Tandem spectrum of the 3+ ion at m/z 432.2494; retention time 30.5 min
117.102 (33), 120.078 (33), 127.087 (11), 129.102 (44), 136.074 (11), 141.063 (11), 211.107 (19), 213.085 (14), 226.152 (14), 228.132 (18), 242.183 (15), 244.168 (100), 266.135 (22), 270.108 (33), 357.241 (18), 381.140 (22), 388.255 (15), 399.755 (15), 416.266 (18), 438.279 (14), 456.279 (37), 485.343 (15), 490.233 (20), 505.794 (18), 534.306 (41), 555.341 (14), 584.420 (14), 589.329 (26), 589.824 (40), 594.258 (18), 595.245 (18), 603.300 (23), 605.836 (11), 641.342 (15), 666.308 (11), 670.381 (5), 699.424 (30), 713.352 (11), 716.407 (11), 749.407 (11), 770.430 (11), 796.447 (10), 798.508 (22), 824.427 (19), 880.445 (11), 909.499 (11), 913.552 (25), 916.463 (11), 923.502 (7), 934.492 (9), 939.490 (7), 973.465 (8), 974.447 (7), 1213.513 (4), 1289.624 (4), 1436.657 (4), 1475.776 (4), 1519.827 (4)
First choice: VQGPDVDVKIPK, 99%
Cleavages seen: 7 of 11
Organism: Cyprinus carpio
Neutral mass: 1293.726 Da
Residues whose order the peaks leave open: V1-Q2, V6-D7, K9-I10, P11-K12
Peak labels:
244.168	y2+
485.343	y4+
584.420	y5+
798.508	y7+
399.755	y7++
913.552	y8+
505.794	y9++
534.306	y10++
228.132	b2+
129.102	y1-H2O+
226.152	y2-H2O+
589.329	y11-H2O++
589.824	y11-NH3++
211.107	b2-NH3+
270.108	GPD internal
456.279	DVKI internal

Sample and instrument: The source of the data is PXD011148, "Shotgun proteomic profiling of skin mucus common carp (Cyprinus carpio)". This sample is of Cyprinus carpio origin. The sample: material: skin mucus; treatment: Ichthyophthirius multifiliis exposure by cohabitation; time: 1 day post-exposure; group: exposed 1 day. Peptides were produced with trypsin as the protease. Tandem mass spectra were obtained on TripleTOF 5600.